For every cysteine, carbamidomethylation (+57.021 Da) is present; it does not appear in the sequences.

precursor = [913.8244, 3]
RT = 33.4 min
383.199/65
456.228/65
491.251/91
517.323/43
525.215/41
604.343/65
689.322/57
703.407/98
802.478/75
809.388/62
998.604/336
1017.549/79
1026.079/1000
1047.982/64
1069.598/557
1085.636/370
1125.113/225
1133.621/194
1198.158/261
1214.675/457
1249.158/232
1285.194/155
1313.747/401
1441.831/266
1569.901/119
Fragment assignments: 491.251 y5, 604.343 y6 +I, 703.407 y7 +V, 802.478 y8 +V, 998.604 y10 +PV, 1085.636 y11 +S, 1214.675 y12 +E, 1313.747 y13 +V, 1441.831 y14 +K, 1569.901 y15 +Q, 1026.079 y20^2+, 1069.598 y21^2+ +S, 1133.621 y22^2+ +Q, 1198.158 y23^2+ +E, 689.322 b7, 1125.113 b22^2+, 1017.549 y20-NH3^2+
Assignment: ATATEQSPGEVVQKVESPVVVITGASR
Certainty: very strong, 99%
Molecular formula: C117H199N33O42; Theoretical neutral mass: 2738.4450 Da; Precursor mass error: +2.3 ppm; Share of listed intensity explained: 86%; Cleavages seen: 14 of 26; Observed mass: 2738.451 Da

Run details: Organism: Arabidopsis thaliana. Experimental condition: material: rosette leaf, StrepTactin affinity eluate. The proteins had been digested by trypsin. The instrument in this experiment was Q Exactive.